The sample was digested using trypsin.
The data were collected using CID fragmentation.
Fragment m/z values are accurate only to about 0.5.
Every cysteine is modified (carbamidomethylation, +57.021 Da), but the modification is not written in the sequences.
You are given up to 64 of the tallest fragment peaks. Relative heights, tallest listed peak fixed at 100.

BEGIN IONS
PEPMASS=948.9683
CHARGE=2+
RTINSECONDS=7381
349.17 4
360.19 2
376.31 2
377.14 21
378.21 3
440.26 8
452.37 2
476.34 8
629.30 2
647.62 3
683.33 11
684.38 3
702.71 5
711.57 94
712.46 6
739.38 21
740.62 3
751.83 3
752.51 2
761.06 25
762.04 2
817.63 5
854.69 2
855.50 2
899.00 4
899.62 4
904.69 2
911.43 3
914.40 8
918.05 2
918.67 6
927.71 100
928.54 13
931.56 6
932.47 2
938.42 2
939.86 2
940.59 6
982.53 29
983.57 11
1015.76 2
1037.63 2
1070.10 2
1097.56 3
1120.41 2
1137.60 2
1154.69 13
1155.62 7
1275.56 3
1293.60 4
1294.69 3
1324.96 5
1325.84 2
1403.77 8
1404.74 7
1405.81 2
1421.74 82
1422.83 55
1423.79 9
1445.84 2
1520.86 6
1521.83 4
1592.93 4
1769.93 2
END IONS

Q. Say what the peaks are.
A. 349.17 a3 | 377.14 b3 | 378.21 b3 iso1 | 452.37 y4 | 476.34 b4 | 711.57 y14++ | 739.38 y6 | 761.06 y15++ | 817.63 y16++ | 854.69 y7 | 899.00 y17++ | 911.43 y8 | 982.53 y9 | 983.57 y9 iso1 | 1097.56 y10 | 1154.69 y11 | 1155.62 y11 iso1 | 1403.77 y14-H2O | 1421.74 y14 | 1422.83 y14 iso1 | 1445.84 b14 | 1520.86 y15 | 1521.83 y15 iso1 | 1592.93 b15

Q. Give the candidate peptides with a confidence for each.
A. [Carbamyl]-GYIVPGLGDAGDRMFGTK, fairly confident, 90%

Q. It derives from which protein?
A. Uracil phosphoribosyltransferase (upp, P39149), residues 192 to 209.